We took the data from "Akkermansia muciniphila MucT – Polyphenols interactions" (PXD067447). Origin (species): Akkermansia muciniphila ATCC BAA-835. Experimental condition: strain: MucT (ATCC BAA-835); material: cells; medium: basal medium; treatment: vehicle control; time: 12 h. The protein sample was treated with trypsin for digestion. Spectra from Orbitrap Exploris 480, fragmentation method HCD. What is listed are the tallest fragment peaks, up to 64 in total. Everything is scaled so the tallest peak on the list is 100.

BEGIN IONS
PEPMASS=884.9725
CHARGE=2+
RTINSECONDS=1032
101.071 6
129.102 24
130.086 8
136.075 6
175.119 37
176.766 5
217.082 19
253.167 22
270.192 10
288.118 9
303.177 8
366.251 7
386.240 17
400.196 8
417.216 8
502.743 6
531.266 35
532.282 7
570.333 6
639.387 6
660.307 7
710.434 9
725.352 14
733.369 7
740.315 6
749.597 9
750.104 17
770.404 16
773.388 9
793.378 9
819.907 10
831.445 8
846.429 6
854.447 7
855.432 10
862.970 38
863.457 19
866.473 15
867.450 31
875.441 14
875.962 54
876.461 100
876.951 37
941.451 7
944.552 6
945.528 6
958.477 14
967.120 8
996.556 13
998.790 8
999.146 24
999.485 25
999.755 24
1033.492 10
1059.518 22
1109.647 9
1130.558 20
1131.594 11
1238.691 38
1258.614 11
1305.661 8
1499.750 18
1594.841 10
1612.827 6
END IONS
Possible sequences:
1. LRLQQATGQLENNQR (confidence 0.99)
Mods: none
Error: -2.0 ppm
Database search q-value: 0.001
Fragment ions: 101.071 [Q immonium], 175.119 [y1], 253.167 [b2-17], 270.192 [b2], 303.177 [y2], 366.251 [b3-17], 400.196 [y3-17], 417.216 [y3], 531.266 [y4], 639.387 [b5], 660.307 [y5], 710.434 [b6], 773.388 [y6], 819.907 [y14-17^2], 875.962 [p-18^2], 876.461 [p-17^2], 941.451 [y8-17], 958.477 [y8], 996.556 [b9], 1059.518 [y9], 1109.647 [b10], 1130.558 [y10], 1238.691 [b11], 1258.614 [y11], 1499.750 [y13], 1594.841 [b14]